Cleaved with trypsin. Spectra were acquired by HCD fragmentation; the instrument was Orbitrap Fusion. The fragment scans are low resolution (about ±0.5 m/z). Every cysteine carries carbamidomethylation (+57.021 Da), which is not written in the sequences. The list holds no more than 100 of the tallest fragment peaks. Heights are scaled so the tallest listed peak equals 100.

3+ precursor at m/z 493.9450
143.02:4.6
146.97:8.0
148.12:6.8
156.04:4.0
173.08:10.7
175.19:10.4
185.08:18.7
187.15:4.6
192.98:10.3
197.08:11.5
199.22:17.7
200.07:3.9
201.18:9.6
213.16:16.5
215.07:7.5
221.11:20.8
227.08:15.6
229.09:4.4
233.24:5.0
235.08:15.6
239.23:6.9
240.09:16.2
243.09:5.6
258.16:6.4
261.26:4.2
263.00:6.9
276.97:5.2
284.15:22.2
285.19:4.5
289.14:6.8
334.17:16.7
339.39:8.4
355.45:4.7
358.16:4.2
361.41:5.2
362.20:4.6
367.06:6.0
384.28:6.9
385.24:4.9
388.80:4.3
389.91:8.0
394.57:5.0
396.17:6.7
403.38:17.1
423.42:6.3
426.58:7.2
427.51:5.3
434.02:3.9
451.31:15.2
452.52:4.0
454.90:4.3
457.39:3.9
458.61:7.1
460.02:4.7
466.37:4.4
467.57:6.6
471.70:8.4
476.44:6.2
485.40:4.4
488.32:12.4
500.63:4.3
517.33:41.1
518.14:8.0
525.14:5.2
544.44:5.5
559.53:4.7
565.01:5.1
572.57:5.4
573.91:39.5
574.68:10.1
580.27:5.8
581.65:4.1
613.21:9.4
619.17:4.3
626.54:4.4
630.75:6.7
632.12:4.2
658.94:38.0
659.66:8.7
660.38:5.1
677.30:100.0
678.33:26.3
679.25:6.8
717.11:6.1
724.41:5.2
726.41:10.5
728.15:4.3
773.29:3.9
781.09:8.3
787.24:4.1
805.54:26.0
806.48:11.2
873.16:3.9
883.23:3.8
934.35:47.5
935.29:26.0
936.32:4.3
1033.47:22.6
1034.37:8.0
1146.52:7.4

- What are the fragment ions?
  175.19: y1 +R
451.31: y3 +LY
580.27: y4 +E
677.30: y5 +P
805.54: y6 +K
403.38: y6²⁺
934.35: y7 +E
1033.47: y8 +V
517.33: y8²⁺
1146.52: y9 +L
573.91: y9²⁺
658.94: y11²⁺ +GL
221.11: b2 +YG
334.17: b3 +L
192.98: a2
339.39: y5²⁺ or y8-H2O³⁺
488.32: precursor-H2O³⁺
678.33: y5 13C
806.48: y6 13C
935.29: y7 13C
1034.37: y8 13C

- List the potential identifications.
  YGLLVEKPELYR
Estimated confidence: high, 99%
Runners-up: none close

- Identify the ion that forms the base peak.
  The ion y5 gives the peak at m/z 677.30; it corresponds to the last 5 residues (PELYR), charge 1+.

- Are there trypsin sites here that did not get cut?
  The peptide contains none.

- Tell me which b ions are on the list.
  b2 and b3.